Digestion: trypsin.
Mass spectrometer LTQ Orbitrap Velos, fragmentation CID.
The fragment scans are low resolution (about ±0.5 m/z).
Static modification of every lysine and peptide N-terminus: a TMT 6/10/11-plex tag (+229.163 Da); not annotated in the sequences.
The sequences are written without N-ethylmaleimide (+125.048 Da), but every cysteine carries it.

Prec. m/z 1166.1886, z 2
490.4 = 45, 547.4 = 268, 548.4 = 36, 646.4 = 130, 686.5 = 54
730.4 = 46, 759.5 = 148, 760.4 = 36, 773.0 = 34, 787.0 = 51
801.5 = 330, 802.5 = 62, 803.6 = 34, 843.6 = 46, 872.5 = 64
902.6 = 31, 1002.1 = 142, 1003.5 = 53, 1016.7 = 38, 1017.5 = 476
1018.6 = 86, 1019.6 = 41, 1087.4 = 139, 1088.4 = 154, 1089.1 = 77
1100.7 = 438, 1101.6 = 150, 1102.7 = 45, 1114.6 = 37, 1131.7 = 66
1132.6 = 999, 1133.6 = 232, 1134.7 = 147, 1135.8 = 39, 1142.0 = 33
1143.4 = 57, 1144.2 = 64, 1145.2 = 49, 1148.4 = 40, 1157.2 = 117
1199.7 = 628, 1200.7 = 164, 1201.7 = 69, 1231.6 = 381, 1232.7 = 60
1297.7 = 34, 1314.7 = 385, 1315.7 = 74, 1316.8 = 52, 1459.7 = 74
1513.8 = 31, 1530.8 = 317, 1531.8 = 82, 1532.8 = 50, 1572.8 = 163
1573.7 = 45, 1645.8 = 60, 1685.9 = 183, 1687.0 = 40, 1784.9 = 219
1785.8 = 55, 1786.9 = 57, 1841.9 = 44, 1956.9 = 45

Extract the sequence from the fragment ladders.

The precursor has m/z 1166.1886 and charge 2+, which gives a neutral mass of 2330.363 Da.

y series from the C-terminal end, starting value H2O + H+ (19.018):
y2 490.4: +471.4 = a gap that fits K(+229.16) + N (order open)
y3 547.4: +57.0 = G
y4 646.4: +99.0 = V
y5 759.5: +113.1 = L/I
y6 872.5: +113.0 = L/I
y7 1003.5: +131.0 = M
y8 1100.7: +97.2 = P
y9 1199.7: +99.0 = V
y10 1314.7: +115.0 = D
y12 1530.8: +216.1 = a gap that fits D + T, or E + S (order open)
y13 1645.8: +115.0 = D
End of the y ladder to MH+: 685.6 = a gap that fits C(+125.05) + C(+125.05), or K(+229.16) + V, after taking off the terminal +229.16 (order open)

b-ion ladder, read starting at the N-terminus, from a single proton (1.007):
b2 686.5: +685.5 = a gap that fits C(+125.05) + C(+125.05), or K(+229.16) + V, after taking off the terminal +229.16 (order open)
b3 801.5: +115.0 = D
b4 902.6: +101.1 = T
b5 1017.5: +114.9 = D
b6 1132.6: +115.1 = D
b7 1231.6: +99.0 = V
b(n) 1459.7: +228.1 = an open gap
b(n) 1572.8: +113.1 = L/I
b(n) 1685.9: +113.1 = L/I
b(n) 1784.9: +99.0 = V
b(n) 1841.9: +57.0 = G
How far from the last b ion to MH+ minus water? 471.5 = a gap that fits K(+229.16) + N (order open)

That gives (685.5 Da)DTDDVPMLLVG(471.4 Da); these steps do not settle the rest. L stands for leucine or isoleucine, which have the same mass.

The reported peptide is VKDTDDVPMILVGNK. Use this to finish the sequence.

[TMT6plex]-VK[TMT6plex] accounts for the 685.5 gap (calc. 685.489).
NK[TMT6plex] accounts for the 471.4 gap (calc. 471.301).
Peptide mass: 2330.349 Da (calculated).

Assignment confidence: confident, 99%
What each peak is: y2 = 490.4 | y3 = 547.4 | y3 isotope = 548.4 | y4 = 646.4 | b2 = 686.5 | y5 = 759.5 | y5 isotope = 760.4 | b3 = 801.5 | b3 isotope = 802.5 | y6 = 872.5 | b4 = 902.6 | y14++ = 1002.1 | y7 = 1003.5 | b5 = 1017.5 | b5 isotope = 1018.6 | y8 = 1100.7 | y8 isotope = 1101.6 | b6-H2O = 1114.6 | b6 = 1132.6 | b6 isotope = 1133.6 | parent-H2O++ = 1157.2 | y9 = 1199.7 | y9 isotope = 1200.7 | b7 = 1231.6 | b7 isotope = 1232.7 | y10-NH3 = 1297.7 | y10 = 1314.7 | y10 isotope = 1315.7 | b9 = 1459.7 | y12-NH3 = 1513.8 | y12 = 1530.8 | y12 isotope = 1531.8 | b10 = 1572.8 | b10 isotope = 1573.7 | y13 = 1645.8 | b11 = 1685.9 | b11 isotope = 1687.0 | b12 = 1784.9 | b12 isotope = 1785.8 | b13 = 1841.9